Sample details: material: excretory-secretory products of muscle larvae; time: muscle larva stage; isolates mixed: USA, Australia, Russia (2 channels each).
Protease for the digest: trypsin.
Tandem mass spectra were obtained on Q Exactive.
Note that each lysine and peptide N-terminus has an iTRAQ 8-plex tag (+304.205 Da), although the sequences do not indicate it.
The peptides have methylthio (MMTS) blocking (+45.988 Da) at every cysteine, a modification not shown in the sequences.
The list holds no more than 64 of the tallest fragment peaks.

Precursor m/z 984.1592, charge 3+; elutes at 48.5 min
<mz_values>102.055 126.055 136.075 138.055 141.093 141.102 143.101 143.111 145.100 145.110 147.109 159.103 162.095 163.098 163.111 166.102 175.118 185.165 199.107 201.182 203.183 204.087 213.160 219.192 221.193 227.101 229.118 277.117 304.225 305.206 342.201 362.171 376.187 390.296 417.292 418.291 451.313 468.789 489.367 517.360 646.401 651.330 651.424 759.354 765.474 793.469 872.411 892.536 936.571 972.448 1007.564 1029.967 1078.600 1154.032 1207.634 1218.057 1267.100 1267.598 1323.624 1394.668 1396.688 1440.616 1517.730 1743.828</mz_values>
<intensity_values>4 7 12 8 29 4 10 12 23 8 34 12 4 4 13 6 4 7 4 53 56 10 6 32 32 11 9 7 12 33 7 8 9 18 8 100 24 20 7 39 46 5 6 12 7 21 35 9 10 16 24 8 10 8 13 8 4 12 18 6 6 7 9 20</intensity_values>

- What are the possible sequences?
  LVEFVDAEPESETCDRESLK - 0.99

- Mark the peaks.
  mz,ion
102.055,E immonium
199.107,internal-EP-CO
227.101,internal-EP
229.118,internal-VE
277.117,internal-EF
362.171,internal-FVD
390.296,a1+
418.291,b1+
451.313,y1+
468.789,y5++
489.367,a2+
517.360,b2+
646.401,b3+
651.330,y8++
651.424,y3+
759.354,y10++
765.474,a4+
793.469,b4+
872.411,y12++
892.536,b5+
936.571,y5+
972.448,y14++
1007.564,b6+
1029.967,y15++
1078.600,b7+
1207.634,b8+
1267.100,y19++
1517.730,y10+
1743.828,y12+